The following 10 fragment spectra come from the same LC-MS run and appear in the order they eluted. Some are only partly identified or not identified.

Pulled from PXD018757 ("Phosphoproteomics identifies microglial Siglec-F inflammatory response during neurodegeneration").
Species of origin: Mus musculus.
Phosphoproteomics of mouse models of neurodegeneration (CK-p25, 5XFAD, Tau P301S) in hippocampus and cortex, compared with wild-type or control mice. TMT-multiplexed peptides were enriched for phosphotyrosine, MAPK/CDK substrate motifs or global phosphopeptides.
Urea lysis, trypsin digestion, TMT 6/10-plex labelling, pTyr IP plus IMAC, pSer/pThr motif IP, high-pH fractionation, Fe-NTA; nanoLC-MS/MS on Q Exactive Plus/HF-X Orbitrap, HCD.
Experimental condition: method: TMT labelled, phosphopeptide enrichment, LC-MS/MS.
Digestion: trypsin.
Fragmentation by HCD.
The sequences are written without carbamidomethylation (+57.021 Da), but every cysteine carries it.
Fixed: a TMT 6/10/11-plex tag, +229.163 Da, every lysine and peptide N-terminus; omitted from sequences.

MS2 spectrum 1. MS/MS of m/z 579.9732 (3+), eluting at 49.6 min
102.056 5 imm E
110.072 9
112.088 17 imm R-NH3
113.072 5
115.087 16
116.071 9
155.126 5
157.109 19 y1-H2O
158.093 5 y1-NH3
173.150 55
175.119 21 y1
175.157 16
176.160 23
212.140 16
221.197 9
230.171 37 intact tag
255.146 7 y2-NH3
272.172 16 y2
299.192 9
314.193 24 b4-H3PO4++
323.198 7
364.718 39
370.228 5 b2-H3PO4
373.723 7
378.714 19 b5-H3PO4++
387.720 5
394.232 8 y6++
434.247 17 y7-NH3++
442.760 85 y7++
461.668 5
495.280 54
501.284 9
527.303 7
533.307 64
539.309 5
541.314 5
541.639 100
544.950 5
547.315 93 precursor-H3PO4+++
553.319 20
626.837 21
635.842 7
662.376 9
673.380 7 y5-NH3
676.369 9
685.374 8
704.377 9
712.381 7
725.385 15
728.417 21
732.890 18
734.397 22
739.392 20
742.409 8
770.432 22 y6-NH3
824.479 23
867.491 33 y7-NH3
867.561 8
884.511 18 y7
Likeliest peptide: S[+79.9663]ATREPPYRVPR
Assignment confidence: 0.85
Alternatives: SAT[+79.9663]REPPYRVPR (0.15)
Calculated monoisotopic mass: 1736.8926 Da | Error: +3.0 ppm | Measured neutral mass: 1736.898 Da

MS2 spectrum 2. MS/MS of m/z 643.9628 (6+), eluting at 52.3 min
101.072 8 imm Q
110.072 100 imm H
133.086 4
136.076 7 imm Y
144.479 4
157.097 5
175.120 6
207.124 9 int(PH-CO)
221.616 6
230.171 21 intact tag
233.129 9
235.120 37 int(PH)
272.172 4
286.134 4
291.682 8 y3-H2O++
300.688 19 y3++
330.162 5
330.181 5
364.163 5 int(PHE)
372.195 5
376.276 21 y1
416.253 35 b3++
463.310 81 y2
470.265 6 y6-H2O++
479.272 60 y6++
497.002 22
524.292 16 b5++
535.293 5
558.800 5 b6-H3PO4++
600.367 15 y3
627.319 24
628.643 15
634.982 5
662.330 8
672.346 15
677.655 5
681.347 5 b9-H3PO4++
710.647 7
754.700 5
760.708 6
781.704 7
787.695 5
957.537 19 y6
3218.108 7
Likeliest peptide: EKDTDS[+79.9663]TGSPDRDGM[+15.9949]QPS[+79.9663]PHEPPYHSK
Assignment confidence: 0.45
Alternatives: EKDTDSTGS[+79.9663]PDRDGM[+15.9949]QPS[+79.9663]PHEPPYHSK (0.25); EKDTDS[+79.9663]TGS[+79.9663]PDRDGM[+15.9949]QPSPHEPPYHSK (0.10)
Measured neutral mass: 3857.733 Da

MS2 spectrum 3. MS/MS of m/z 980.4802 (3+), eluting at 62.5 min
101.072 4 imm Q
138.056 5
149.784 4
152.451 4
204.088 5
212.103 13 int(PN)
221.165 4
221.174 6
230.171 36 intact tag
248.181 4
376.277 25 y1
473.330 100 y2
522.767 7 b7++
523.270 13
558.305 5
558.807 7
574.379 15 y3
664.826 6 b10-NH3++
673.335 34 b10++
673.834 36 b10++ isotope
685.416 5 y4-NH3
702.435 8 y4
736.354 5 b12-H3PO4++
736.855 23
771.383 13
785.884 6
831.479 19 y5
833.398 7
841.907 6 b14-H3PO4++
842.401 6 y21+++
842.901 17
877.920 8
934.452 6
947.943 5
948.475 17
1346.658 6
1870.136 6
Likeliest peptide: ANRTEENVSDGS[+79.9663]PNAGTVEQTPK
Assignment confidence: 0.90
Calculated monoisotopic mass: 2938.4075 Da | Error: +3.8 ppm | Measured neutral mass: 2938.419 Da

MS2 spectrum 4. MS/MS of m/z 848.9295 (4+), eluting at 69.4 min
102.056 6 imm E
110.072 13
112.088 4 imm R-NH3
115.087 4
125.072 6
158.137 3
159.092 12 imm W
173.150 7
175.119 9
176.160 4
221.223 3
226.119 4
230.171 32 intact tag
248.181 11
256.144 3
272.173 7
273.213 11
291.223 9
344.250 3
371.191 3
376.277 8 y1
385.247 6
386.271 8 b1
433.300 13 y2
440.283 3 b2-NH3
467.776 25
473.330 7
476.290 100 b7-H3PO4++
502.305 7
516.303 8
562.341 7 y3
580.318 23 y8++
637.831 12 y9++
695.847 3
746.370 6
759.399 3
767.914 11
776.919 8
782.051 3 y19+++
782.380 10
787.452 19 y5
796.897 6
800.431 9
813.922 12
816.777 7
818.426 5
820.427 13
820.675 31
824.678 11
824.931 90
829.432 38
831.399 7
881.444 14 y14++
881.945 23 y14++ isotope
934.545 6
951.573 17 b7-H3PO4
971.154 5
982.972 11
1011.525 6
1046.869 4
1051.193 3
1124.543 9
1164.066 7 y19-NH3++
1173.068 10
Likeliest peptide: RAPTRGT[+79.9663]PPWSDGLTTDDSERPQEGK
Assignment confidence: 0.85
Alternatives: RAPT[+79.9663]RGTPPWSDGLTTDDSERPQEGK (0.05)
Calculated monoisotopic mass: 3391.6564 Da | Error: +9.6 ppm | Measured neutral mass: 3391.689 Da

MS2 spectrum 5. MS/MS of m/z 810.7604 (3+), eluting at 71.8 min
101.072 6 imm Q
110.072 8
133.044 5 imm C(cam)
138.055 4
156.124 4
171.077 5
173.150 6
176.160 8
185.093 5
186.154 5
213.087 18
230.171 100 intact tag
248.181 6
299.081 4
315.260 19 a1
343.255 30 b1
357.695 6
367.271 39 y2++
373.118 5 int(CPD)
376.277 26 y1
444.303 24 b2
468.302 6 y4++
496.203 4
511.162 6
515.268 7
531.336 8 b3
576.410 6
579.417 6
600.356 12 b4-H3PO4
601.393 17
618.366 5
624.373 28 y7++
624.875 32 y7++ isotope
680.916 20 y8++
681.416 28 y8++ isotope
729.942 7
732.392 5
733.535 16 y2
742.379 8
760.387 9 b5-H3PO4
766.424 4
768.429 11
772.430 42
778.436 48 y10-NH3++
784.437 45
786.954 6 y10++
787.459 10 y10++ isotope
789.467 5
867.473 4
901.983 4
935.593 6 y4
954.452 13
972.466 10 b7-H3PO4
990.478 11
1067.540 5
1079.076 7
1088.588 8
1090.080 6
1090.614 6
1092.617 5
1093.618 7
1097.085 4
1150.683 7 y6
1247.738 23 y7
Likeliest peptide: LTSS[+79.9663]CPDLPSQSDKK
Assignment confidence: 0.90
Alternatives: LTS[+79.9663]SCPDLPSQSDKK (0.05)
Calculated monoisotopic mass: 2429.2482 Da | Error: +4.6 ppm | Measured neutral mass: 2429.259 Da

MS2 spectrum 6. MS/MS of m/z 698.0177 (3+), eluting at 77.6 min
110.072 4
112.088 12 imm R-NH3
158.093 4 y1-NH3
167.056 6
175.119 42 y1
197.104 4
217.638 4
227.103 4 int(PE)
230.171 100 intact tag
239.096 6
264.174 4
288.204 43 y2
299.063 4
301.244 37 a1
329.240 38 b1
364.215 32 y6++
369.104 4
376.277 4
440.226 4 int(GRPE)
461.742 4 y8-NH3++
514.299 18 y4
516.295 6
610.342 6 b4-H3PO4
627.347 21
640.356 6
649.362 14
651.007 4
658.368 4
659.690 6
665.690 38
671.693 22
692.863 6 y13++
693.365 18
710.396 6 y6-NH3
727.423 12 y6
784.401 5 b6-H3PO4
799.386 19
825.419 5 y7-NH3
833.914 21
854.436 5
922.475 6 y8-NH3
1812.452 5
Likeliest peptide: VPS[+79.9663]DSSLGTPDGRPELR
Assignment confidence: 0.85
Calculated monoisotopic mass: 2091.0201 Da | Error: +5.4 ppm | Measured neutral mass: 2091.031 Da

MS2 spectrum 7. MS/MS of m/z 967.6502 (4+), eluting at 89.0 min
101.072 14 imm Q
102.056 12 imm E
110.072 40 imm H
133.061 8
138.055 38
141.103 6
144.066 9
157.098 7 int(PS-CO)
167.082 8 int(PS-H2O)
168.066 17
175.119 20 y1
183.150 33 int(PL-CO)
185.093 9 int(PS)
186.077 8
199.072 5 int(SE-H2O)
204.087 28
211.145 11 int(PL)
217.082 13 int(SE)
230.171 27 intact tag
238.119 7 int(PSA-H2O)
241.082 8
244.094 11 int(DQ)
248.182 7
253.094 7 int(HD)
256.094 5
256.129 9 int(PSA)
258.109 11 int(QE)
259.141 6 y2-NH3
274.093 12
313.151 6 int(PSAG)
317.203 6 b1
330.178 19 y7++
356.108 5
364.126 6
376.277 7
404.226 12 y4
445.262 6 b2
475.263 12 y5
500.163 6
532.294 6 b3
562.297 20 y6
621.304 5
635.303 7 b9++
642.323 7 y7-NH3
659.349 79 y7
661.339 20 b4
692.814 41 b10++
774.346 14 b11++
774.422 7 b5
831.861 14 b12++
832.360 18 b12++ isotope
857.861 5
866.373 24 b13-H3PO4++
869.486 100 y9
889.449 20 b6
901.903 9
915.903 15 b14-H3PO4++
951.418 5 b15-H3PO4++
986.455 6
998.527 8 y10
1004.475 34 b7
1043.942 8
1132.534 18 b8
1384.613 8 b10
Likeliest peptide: SQSELDDQHDYDS[+79.9663]VASDEDT[+79.9663]DQEPLPSAGATR
Assignment confidence: 0.55
Alternatives: SQSELDDQHDYDS[+79.9663]VAS[+79.9663]DEDTDQEPLPSAGATR (0.40)
Measured neutral mass: 3866.572 Da

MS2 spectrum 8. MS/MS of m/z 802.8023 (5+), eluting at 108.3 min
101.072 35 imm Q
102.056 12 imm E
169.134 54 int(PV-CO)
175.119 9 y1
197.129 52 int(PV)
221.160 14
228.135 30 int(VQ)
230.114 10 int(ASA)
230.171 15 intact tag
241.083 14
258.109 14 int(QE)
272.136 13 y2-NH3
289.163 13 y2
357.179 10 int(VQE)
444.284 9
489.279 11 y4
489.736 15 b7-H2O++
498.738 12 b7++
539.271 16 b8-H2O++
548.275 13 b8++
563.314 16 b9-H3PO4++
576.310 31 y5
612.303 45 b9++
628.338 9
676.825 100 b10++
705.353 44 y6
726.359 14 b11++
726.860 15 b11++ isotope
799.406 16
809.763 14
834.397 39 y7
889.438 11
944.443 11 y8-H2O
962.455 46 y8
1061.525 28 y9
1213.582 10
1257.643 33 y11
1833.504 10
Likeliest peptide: RGT[+79.9663]VEGSVQEVQEEKEAEASAPVVQEESSINR
Assignment confidence: 0.45
Alternatives: RGTVEGS[+79.9663]VQEVQEEKEAEASAPVVQEESSINR (0.45)
Measured neutral mass: 4008.975 Da

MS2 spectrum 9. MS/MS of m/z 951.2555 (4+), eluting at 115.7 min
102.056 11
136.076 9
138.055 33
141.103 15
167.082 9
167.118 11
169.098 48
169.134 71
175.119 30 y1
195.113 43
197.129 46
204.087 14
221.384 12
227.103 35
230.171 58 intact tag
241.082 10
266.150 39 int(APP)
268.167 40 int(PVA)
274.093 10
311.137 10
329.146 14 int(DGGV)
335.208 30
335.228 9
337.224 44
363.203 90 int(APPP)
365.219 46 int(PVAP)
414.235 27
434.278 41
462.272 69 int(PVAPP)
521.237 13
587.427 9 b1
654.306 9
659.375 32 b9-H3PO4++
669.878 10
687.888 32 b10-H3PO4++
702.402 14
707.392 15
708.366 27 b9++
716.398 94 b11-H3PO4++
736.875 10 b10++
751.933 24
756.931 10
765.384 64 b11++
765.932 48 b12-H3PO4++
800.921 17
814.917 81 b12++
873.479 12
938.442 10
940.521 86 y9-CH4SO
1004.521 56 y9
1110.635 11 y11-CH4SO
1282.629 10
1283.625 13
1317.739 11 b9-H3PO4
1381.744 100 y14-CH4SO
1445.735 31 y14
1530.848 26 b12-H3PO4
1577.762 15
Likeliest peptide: KLS[+79.9663]TTGSSDGGVPVAPPPAVPSSGLPASVM[+15.9949]TNIR
Assignment confidence: 0.20
Alternatives: KLSTTGS[+79.9663]SDGGVPVAPPPAVPSSGLPASVM[+15.9949]TNIR (0.10); KLST[+79.9663]TGSSDGGVPVAPPPAVPSSGLPASVM[+15.9949]TNIR (0.10); KLSTT[+79.9663]GSSDGGVPVAPPPAVPSSGLPASVM[+15.9949]TNIR (0.10)
Measured neutral mass: 3800.993 Da

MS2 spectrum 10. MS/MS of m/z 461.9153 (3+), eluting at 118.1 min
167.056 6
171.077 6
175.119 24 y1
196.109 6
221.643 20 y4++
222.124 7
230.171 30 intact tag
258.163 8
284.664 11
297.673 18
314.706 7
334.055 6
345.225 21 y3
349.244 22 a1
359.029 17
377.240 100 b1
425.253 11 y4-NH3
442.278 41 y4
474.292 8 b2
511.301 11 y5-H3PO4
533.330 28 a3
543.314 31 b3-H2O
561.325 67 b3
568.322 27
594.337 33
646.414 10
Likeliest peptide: FPSLTS[+79.9663]PGLR
Assignment confidence: 0.95
Calculated monoisotopic mass: 1382.7162 Da | Error: +5.7 ppm | Measured neutral mass: 1382.724 Da